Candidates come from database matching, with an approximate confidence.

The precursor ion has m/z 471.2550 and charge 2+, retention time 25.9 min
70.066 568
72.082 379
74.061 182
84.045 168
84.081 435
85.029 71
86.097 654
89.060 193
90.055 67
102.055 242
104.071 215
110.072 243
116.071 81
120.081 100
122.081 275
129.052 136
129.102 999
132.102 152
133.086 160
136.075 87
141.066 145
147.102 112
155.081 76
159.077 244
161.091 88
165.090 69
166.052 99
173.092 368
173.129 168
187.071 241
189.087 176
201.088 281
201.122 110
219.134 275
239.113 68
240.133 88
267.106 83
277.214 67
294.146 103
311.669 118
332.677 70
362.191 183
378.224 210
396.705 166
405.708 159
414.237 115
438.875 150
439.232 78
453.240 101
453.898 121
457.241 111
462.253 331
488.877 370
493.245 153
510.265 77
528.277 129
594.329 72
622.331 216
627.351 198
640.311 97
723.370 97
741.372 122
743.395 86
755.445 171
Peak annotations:
132.10,y1 +L
219.13,y2 +S
457.24,y4 +HT
528.28,y5 +A
627.35,y6 +V
755.45,y7 +K
378.22,y7++
187.07,b2 +GE
414.24,b4 +KV
622.33,b6 +AH
311.67,b6++
362.19,b7++ +T
405.71,b8++ +S
201.12,y2-H2O
439.23,y4-H2O
510.27,y5-H2O
396.71,b8-H2O++
159.08,a2
462.25,p-H2O++
72.08,imm(V)
74.06,imm(T)
84.05,imm(E-H2O)
84.08,imm(K-NH3)
86.10,imm(L/I)
102.06,imm(E)
110.07,imm(H)
Sequences that fit:
1) GEKVAHTSL (99%)
Modified residues: none; Formula: C40H68N12O14; Calculated mass: 940.4978 Da; Cleavages seen: 7 of 8; Protein: Hematopoietic SH2 domain-containing protein (HSH2D, Q96JZ2); Position in protein: 94-102; Order not fixed by the main ion series: G1-E2

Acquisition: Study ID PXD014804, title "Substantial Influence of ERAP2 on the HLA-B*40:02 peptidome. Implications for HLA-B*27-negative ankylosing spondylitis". Biological source: Homo sapiens. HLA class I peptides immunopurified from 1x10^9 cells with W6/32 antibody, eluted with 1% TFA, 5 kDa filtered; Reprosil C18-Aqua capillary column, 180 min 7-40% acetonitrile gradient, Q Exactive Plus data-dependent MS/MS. The sample: strain: HMy2.C1R transfected with HLA-B*40:02; material: B lymphoblastoid cells; extract: HLA class I-bound peptides (W6/32 immunoaffinity, acid elution). There was no protease digestion in this experiment. Acquired with HCD fragmentation.